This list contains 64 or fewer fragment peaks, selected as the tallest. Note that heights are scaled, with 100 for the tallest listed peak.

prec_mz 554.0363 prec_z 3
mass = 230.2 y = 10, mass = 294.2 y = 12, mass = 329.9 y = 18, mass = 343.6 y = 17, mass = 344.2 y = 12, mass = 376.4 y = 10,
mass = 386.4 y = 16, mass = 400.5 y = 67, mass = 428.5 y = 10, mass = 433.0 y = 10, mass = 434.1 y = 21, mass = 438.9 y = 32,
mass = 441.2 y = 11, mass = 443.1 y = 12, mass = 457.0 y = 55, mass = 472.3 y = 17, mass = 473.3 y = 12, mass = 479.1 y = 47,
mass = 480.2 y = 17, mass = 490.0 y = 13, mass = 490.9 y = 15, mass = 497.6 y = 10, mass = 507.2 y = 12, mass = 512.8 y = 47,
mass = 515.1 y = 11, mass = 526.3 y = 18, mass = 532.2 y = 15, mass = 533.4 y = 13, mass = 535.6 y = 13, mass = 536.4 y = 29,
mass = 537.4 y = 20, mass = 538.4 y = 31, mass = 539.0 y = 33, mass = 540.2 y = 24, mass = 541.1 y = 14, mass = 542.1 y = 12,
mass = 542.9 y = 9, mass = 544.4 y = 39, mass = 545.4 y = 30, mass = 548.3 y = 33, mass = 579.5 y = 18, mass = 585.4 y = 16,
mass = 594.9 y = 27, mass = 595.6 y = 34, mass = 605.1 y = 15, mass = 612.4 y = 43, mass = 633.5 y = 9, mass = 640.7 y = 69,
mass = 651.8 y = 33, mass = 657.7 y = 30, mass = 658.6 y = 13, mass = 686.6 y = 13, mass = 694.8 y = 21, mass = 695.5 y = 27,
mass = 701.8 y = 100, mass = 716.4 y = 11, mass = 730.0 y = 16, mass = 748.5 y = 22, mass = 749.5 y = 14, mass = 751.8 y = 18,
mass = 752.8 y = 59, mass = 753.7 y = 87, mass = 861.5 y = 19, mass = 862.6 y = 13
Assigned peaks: y4 = 472.3 | y5 = 585.4 | y6 = 748.5 | y7 = 861.5 | b1++ = 294.2 | b2 = 686.6 | b3++ = 400.5 | b4++ = 457.0 | b5++ = 538.4 | b6++ = 594.9 | b7++ = 651.8 | parent-H2O+++ = 548.3 | y7 iso1 = 862.6
Best hit: [TMT6plex]-K[TMT6plex]VLLYLLSPR
Confidence: 99%
Other contenders: -
PTMs: a TMT 6/10/11-plex tag on the N-terminus and a TMT 6/10/11-plex tag on K1 | Theoretical neutral mass: 1659.0853 Da | Explained intensity: 23% | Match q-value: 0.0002 | Organism: Homo sapiens

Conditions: The sample comes from Homo sapiens. Protein digestion was performed with trypsin. Note that the data were acquired on Orbitrap Fusion Lumos with CID fragmentation. Low-resolution MS/MS; allow 0.5 m/z on fragment masses.